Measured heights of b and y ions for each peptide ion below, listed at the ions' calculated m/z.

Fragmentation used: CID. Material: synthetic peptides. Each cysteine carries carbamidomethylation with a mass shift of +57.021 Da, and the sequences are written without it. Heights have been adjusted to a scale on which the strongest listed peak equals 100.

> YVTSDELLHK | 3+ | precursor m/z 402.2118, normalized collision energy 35
142.589, 1 [y2++]; 147.113, 1 [y1]; 199.132, 1 [y3++]; 255.674, 2 [y4++]; 263.139, 9 [b2];
284.172, 1 [y2]; 320.195, 2 [y5++]; 364.187, 1 [b3]; 377.708, 1 [y6++]; 397.256, 1 [y3];
421.224, 2 [y7++]; 451.219, 1 [b4]; 471.748, 100 [y8++]; 510.340, 1 [y4]; 521.282, 7 [y9++];
529.761, 2 [b9++]; 566.246, 1 [b5]; 639.382, 1 [y5]; 695.288, 1 [b6]; 754.409, 1 [y6];
808.372, 1 [b7]; 841.441, 1 [y7]; 921.456, 1 [b8]; 942.489, 1 [y8]

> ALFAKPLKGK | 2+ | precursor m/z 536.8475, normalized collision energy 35
185.128, 6 [b2]; 204.134, 9 [y2]; 266.168, 1 [b5++]; 332.197, 30 [b3]; 332.229, 30 [y3];
335.734, 3 [y6++]; 371.237, 2 [b7++]; 371.253, 2 [y7++]; 403.234, 19 [b4]; 435.284, 1 [b8++];
444.787, 100 [y8++]; 463.795, 4 [b9++]; 501.329, 9 [y9++]; 531.329, 1 [b5]; 542.366, 22 [y5];
628.382, 1 [b6]; 670.461, 26 [y6]; 741.466, 38 [b7]; 741.498, 38 [y7]; 869.561, 17 [b8];
888.567, 27 [y8]; 926.582, 13 [b9]; 1001.651, 1 [y9]

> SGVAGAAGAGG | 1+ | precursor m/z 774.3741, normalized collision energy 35
244.129, 1 [b3]; 315.166, 1 [b4]; 332.156, 2 [y5]; 372.188, 4 [b5]; 403.194, 2 [y6];
443.225, 13 [b6]; 460.215, 8 [y7]; 514.262, 34 [b7]; 531.252, 14 [y8]; 571.283, 7 [b8];
630.321, 5 [y9]; 642.321, 100 [b9]; 699.342, 47 [b10]

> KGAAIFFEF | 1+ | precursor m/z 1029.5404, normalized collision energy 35
295.129, 1 [y2]; 328.198, 3 [b4]; 441.282, 24 [b5]; 442.197, 3 [y3]; 588.350, 32 [b6];
589.266, 7 [y4]; 702.350, 2 [y5]; 735.419, 54 [b7]; 773.387, 2 [y6]; 844.424, 1 [y7];
864.461, 100 [b8]; 901.445, 5 [y8]

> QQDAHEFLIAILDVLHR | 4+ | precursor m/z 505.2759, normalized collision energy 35
156.593, 1 [y2++]; 175.119, 8 [y1]; 175.448, 8 [y4+++]; 213.135, 7 [y3++]; 251.485, 2 [y6+++];
257.124, 1 [b2]; 262.669, 10 [y4++]; 289.180, 1 [y7+++]; 290.627, 3 [b5++]; 312.178, 17 [y2];
320.182, 13 [y5++]; 350.554, 16 [y9+++]; 355.149, 14 [b6++]; 372.151, 3 [b3]; 376.724, 33 [y6++];
388.248, 5 [y10+++]; 425.262, 37 [y3]; 428.683, 5 [b7++]; 433.266, 27 [y7++]; 437.271, 5 [y11+++];
443.188, 4 [b4]; 468.785, 100 [y8++]; 480.285, 8 [y12+++]; 485.225, 19 [b8++]; 524.330, 20 [y4];
525.327, 89 [y9++]; 549.651, 23 [y14+++]; 577.285, 10 [b10++]; 580.247, 1 [b5]; 581.869, 38 [y10++];
587.993, 22 [y15+++]; 615.328, 4 [b16+++]; 630.679, 14 [y16+++]; 633.828, 11 [b11++]; 639.357, 37 [y5];
655.403, 53 [y11++]; 690.370, 5 [b12++]; 709.290, 4 [b6]; 719.924, 35 [y12++]; 747.883, 5 [b13++];
752.441, 12 [y6]; 788.454, 11 [y13++]; 797.417, 3 [b14++]; 853.959, 1 [b15++]; 865.525, 2 [y7];
881.486, 2 [y15++]; 936.562, 1 [y8]; 945.515, 1 [y16++]; 969.442, 1 [b8]; 1082.526, 1 [b9];
1153.564, 2 [b10]; 1266.648, 1 [b11]

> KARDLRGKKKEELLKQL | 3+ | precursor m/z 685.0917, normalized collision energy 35
236.137, 1 [b4++]; 251.173, 1 [y4++]; 260.160, 12 [y2]; 356.240, 1 [b3]; 370.730, 2 [b6++];
372.237, 1 [y6++]; 388.255, 3 [y3]; 399.241, 2 [b7++]; 463.288, 1 [b8++]; 471.267, 35 [b4];
501.340, 2 [y4]; 527.336, 3 [b9++]; 564.853, 1 [y9++]; 584.352, 2 [b5]; 591.383, 4 [b10++];
614.424, 2 [y5]; 628.900, 3 [y10++]; 655.904, 6 [b11++]; 657.411, 2 [y11++]; 720.426, 7 [b12++];
735.462, 1 [y12++]; 740.453, 1 [b6]; 743.466, 1 [y6]; 776.968, 11 [b13++]; 792.004, 49 [y13++];
797.474, 1 [b7]; 833.510, 36 [b14++]; 849.517, 2 [y14++]; 872.509, 1 [y7]; 897.557, 100 [b15++];
925.569, 1 [b8]; 927.568, 1 [y15++]; 961.587, 1 [b16++]; 963.086, 1 [y16++]; 1000.604, 1 [y8];
1053.664, 1 [b9]; 1128.699, 1 [y9]; 1310.802, 1 [b11]; 1313.815, 1 [y11]; 1439.844, 1 [b12]

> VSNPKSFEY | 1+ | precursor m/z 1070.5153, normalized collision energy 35
301.151, 1 [b3]; 311.124, 1 [y2]; 398.203, 2 [b4]; 458.192, 1 [y3]; 526.298, 9 [b5];
545.224, 1 [y4]; 613.330, 18 [b6]; 673.319, 6 [y5]; 760.399, 33 [b7]; 770.372, 100 [y6];
884.415, 13 [y7]; 889.441, 71 [b8]; 971.447, 3 [y8]

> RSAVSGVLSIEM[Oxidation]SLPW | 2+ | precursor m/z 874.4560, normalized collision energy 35
302.150, 42 [y2]; 315.178, 1 [b3]; 414.246, 2 [b4]; 415.234, 1 [y3]; 429.246, 1 [b9++];
501.278, 2 [b5]; 502.266, 1 [y4]; 550.309, 1 [b11++]; 558.299, 1 [b6]; 623.827, 1 [b12++];
649.301, 3 [y5]; 657.368, 7 [b7]; 667.343, 4 [b13++]; 723.885, 9 [b14++]; 770.452, 8 [b8];
772.411, 6 [b15++]; 778.344, 5 [y6]; 857.484, 6 [b9]; 891.428, 1 [y7]; 970.568, 8 [b10];
978.460, 2 [y8]; 1091.544, 3 [y9]; 1099.611, 2 [b11]; 1190.613, 1 [y10]; 1246.646, 2 [b12];
1247.634, 2 [y11]; 1333.678, 2 [b13]; 1334.666, 3 [y12]; 1433.734, 1 [y13]; 1446.762, 100 [b14];
1504.772, 1 [y14]; 1591.804, 1 [y15]

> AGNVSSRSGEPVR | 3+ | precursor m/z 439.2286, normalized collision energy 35
129.066, 2 [b2]; 175.119, 2 [y1]; 186.124, 5 [y3++]; 243.109, 9 [b3]; 274.187, 1 [y2];
279.156, 1 [y5++]; 322.672, 1 [y6++]; 336.675, 1 [b7++]; 342.177, 22 [b4]; 371.240, 14 [y3];
380.191, 2 [b8++]; 400.722, 6 [y7++]; 429.209, 6 [b5]; 444.238, 4 [y8++]; 473.223, 8 [b10++];
487.754, 100 [y9++]; 500.283, 3 [y4]; 521.749, 1 [b11++]; 537.289, 23 [y10++]; 557.304, 3 [y5];
571.283, 2 [b12++]; 594.310, 16 [y11++]; 622.821, 8 [y12++]; 644.336, 3 [y6]; 672.342, 1 [b7];
759.374, 1 [b8]; 800.437, 1 [y7]; 816.396, 1 [b9]; 887.469, 1 [y8]; 945.438, 1 [b10]

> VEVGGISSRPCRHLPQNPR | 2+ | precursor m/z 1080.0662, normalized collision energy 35
328.187, 5 [b3]; 385.208, 7 [b4]; 386.215, 30 [y3]; 443.243, 3 [b9++]; 514.273, 2 [y4];
571.785, 4 [b11++]; 589.304, 4 [y9++]; 642.346, 9 [b7]; 718.365, 1 [b13++]; 724.410, 18 [y6];
729.378, 5 [b8]; 759.397, 8 [y12++]; 823.433, 20 [b15++]; 859.455, 7 [y14++]; 861.469, 23 [y7];
885.479, 13 [b9]; 887.462, 4 [b16++]; 887.966, 4 [y15++]; 916.476, 12 [y16++]; 966.011, 32 [y17++];
982.532, 5 [b10]; 993.010, 19 [b18++]; 1017.570, 31 [y8]; 1030.532, 33 [y18++]; 1142.562, 8 [b11];
1177.601, 2 [y9]; 1274.653, 15 [y10]; 1298.663, 21 [b12]; 1430.755, 5 [y11]; 1435.722, 3 [b13];
1517.787, 2 [y12]; 1604.819, 6 [y13]; 1645.859, 10 [b15]; 1773.918, 100 [b16]; 1774.924, 84 [y15];
1831.946, 1 [y16]; 1887.961, 10 [b17]; 1985.013, 50 [b18]

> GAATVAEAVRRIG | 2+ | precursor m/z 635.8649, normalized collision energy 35
189.123, 1 [y2]; 200.103, 4 [b3]; 301.151, 10 [b4]; 336.219, 28 [y6++]; 345.224, 17 [y3];
400.219, 7 [b5]; 436.259, 6 [y8++]; 463.756, 3 [b10++]; 471.256, 5 [b6]; 485.793, 8 [y9++];
501.326, 6 [y4]; 536.317, 16 [y10++]; 541.807, 100 [b11++]; 571.836, 16 [y11++]; 598.349, 35 [b12++];
600.299, 12 [b7]; 600.394, 12 [y5]; 607.354, 31 [y12++]; 671.336, 36 [b8]; 671.431, 36 [y6];
770.404, 4 [b9]; 800.474, 5 [y7]; 871.511, 13 [y8]; 926.505, 15 [b10]; 970.579, 4 [y9];
1071.627, 1 [y10]; 1082.607, 1 [b11]; 1142.664, 1 [y11]; 1213.701, 1 [y12]

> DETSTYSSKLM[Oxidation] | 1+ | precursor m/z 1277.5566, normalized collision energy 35
407.232, 4 [y3]; 433.157, 1 [b4]; 494.264, 6 [y4]; 534.204, 1 [b5]; 581.296, 10 [y5];
697.268, 5 [b6]; 744.360, 6 [y6]; 784.300, 4 [b7]; 845.407, 4 [y7]; 871.332, 5 [b8];
932.439, 5 [y8]; 999.427, 13 [b9]; 1033.487, 12 [y9]; 1112.511, 100 [b10]; 1162.530, 19 [y10]

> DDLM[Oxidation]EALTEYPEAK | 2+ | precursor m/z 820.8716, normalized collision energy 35
231.061, 1 [b2]; 344.145, 4 [b3]; 347.193, 2 [y3]; 419.203, 1 [y7++]; 444.245, 79 [y4];
491.181, 9 [b4]; 511.264, 1 [y9++]; 607.309, 84 [y5]; 620.223, 12 [b5]; 649.303, 11 [y11++];
691.260, 33 [b6]; 705.845, 11 [y12++]; 736.351, 38 [y6]; 763.358, 2 [y13++]; 804.344, 64 [b7];
837.399, 100 [y7]; 905.392, 23 [b8]; 950.483, 49 [y8]; 1021.520, 30 [y9]; 1034.435, 39 [b9];
1150.563, 25 [y10]; 1197.498, 69 [b10]; 1294.551, 2 [b11]; 1297.598, 6 [y11]; 1410.682, 1 [y12];
1423.593, 3 [b12]; 1494.630, 10 [b13]; 1525.709, 1 [y13]